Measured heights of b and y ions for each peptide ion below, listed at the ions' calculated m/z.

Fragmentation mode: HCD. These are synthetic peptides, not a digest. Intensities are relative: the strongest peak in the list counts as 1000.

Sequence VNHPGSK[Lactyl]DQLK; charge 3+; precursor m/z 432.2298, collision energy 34
147.113 ... 259 y1
214.119 ... 39 b2
253.130 ... 14 b5²⁺
260.197 ... 161 y2
351.178 ... 278 b3
352.203 ... 16 y5²⁺
388.255 ... 98 y3
472.756 ... 246 y8²⁺
503.282 ... 323 y4
505.252 ... 23 b5
541.285 ... 33 y9²⁺
592.284 ... 52 b6
598.307 ... 60 y10²⁺
703.398 ... 99 y5
790.430 ... 89 y6
847.452 ... 214 y7
944.505 ... 1000 y8

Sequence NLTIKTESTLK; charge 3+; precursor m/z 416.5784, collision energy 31
147.113 ... 1000 y1
224.642 ... 16 y4²⁺
228.134 ... 282 b2
260.197 ... 87 y2
329.182 ... 131 b3
339.687 ... 35 y6²⁺
361.245 ... 30 y3
403.735 ... 298 y7²⁺
442.266 ... 86 b4
448.277 ... 188 y4
460.277 ... 110 y8²⁺
494.769 ... 54 b9²⁺
510.800 ... 678 y9²⁺
567.342 ... 17 y10²⁺
577.319 ... 155 y5
678.367 ... 351 y6
800.451 ... 6 b7
806.462 ... 249 y7
919.546 ... 33 y8

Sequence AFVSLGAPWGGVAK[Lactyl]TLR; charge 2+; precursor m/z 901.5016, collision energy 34
175.119 ... 162 y1
219.113 ... 184 b2
288.203 ... 24 y2
318.181 ... 45 b3
389.251 ... 29 y3
405.213 ... 53 b4
575.319 ... 26 b6
578.827 ... 51 y10²⁺
589.367 ... 40 y4
660.404 ... 45 y5
816.494 ... 71 y7
873.515 ... 152 y8
1059.595 ... 69 y9
1156.647 ... 1000 y10
1227.684 ... 97 y11
1284.706 ... 374 y12
1397.790 ... 49 y13
1484.822 ... 75 y14